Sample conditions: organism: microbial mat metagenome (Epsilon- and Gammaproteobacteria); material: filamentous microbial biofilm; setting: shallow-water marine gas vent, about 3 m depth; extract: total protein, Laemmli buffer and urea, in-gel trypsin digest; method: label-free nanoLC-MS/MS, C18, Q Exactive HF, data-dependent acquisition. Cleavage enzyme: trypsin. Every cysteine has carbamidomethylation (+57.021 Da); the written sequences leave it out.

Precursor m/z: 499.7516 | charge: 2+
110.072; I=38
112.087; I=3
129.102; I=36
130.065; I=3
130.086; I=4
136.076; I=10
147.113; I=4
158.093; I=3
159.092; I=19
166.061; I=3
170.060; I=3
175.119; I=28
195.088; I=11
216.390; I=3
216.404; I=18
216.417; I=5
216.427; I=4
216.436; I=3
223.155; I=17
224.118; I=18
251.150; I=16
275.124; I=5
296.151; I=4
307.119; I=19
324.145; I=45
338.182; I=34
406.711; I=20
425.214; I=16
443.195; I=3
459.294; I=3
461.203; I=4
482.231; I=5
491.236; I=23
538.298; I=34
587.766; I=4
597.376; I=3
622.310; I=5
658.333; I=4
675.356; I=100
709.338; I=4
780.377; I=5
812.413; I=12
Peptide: WHHISYR (0.99)
PTMs: none
Calculated mass: 997.4882 Da
Precursor error: +0.4 ppm
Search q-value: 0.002
Observed mass: 997.489 Da
Peptide ends: one end was not made by the enzyme
Stretches of unproven order: none
Fragment assignments: imm. H (110.072); imm. R-NH3 (112.087); imm. Y (136.076); y(1)-NH3 (158.093); imm. W (159.092); y(1) (175.119); int. HI-CO (223.155); int. HI (251.150); int. HH (275.124); a(2) (296.151); b(2) (324.145); y(2) (338.182); y(6)++ (406.711); y(3) (425.214); b(3)-H2O (443.195); b(3) (461.203); prec-NH3++ (491.236); y(4) (538.298); y(5)-NH3 (658.333); y(5) (675.356); y(6) (812.413)